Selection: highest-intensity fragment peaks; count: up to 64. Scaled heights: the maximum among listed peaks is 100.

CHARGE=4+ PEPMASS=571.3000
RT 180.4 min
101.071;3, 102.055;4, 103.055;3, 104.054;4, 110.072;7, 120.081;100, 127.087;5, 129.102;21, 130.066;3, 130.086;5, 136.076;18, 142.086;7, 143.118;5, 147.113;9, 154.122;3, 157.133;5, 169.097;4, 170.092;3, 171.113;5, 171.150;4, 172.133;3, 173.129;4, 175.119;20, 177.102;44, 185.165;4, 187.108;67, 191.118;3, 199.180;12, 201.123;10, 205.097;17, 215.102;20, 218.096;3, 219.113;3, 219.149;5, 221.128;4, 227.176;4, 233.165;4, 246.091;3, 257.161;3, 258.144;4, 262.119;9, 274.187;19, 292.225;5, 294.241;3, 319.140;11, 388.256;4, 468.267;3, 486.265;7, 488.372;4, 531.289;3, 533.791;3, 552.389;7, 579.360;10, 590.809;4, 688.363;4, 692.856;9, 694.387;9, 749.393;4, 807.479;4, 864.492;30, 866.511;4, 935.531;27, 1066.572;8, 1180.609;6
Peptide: VSQ(+0.98)VRDVIGFNMAGLDYLKR
Confidence in the match: tentative
Next best: VSQVRDVIGFNMAGLDYLKR with an M+1 precursor, tentative
Protein's organism: Homo sapiens; Precursor neutral mass: 2281.171 Da
Peak annotations (top candidate): Imm-M at 104.054, Imm-F at 120.081, Imm-Y at 136.076, internal-IG-CO at 143.118, b2-H2O at 169.097, internal-IG at 171.113, y1 at 175.119, internal-GF-CO at 177.102, b2 at 187.108, internal-GF at 205.097, internal-DV at 215.102, internal-NM-CO at 218.096, internal-NM at 246.091, internal-FN at 262.119, internal-GFN at 319.140, y8++ at 468.267, y9++ at 533.791, y4 at 579.360, y10++ at 590.809, y12++ at 692.856, y5 at 694.387, y13++ at 749.393, y6 at 807.479, y7 at 864.492, y8 at 935.531, y9 at 1066.572, y10 at 1180.609

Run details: Species of origin: Homo sapiens. Sample details: material: peripheral blood mononuclear cells; treatment: untreated control; extract: nuclear proteins; method: Q Exactive LC-MS/MS. Protein cleavage by trypsin. Which fragmentation method? HCD.